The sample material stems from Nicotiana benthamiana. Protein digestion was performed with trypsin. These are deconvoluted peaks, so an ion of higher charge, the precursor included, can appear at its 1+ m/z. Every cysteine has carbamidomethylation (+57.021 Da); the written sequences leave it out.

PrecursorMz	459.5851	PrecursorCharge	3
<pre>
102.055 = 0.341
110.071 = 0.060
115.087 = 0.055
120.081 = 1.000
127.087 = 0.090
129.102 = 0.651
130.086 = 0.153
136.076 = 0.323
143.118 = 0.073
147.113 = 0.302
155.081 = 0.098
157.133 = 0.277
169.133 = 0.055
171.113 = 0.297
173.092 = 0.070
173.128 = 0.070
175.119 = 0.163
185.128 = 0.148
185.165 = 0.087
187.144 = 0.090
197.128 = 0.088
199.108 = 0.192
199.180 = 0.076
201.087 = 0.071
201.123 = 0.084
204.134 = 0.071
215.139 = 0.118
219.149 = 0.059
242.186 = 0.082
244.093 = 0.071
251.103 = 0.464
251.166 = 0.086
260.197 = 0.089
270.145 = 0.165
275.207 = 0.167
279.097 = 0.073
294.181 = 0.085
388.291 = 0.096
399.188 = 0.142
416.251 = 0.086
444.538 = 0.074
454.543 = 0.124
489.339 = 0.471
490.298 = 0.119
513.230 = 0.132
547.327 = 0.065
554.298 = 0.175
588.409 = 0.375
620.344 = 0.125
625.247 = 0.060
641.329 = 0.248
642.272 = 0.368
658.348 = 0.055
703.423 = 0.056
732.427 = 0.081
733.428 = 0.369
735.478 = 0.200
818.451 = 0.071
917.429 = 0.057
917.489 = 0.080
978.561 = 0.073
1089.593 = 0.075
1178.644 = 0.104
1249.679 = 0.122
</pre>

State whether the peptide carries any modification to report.
Modified: yes (an acetaldehyde adduct on the N-terminus).

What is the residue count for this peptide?
Residue count: 12.

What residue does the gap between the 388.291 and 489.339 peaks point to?
Here the gap is 101.048, a match for threonine (T) with its residue mass of 101.048.

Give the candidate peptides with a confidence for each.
{"(+26)-TAAENEFVTLKK": 0.85}

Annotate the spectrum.
102.055,imm. E
120.081,imm. F
129.102,y1-H2O
130.086,y1-NH3
147.113,y1
171.113,a2
173.092,int AE-CO
173.128,int VT-CO
187.144,int TL-CO
197.128,int TL-H2O
199.108,b2
201.087,int AE
201.123,int VT
215.139,int TL
242.186,int LK
244.093,int EN
270.145,b3
275.207,y2
388.291,y3
399.188,b4
489.339,y4
513.230,b5
588.409,y5
625.247,b6-NH3
642.272,b6
735.478,y6
978.561,y8
1089.593,y9-H2O
1178.644,y10
1249.679,y11

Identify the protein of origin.
Keratin, type II cytoskeletal 6A (KRT6A, P02538, Homo sapiens), residues 261 to 272 (shared; other genes: 1).

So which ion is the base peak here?
What appears at m/z 120.081 is imm. F, namely the immonium ion of phenylalanine.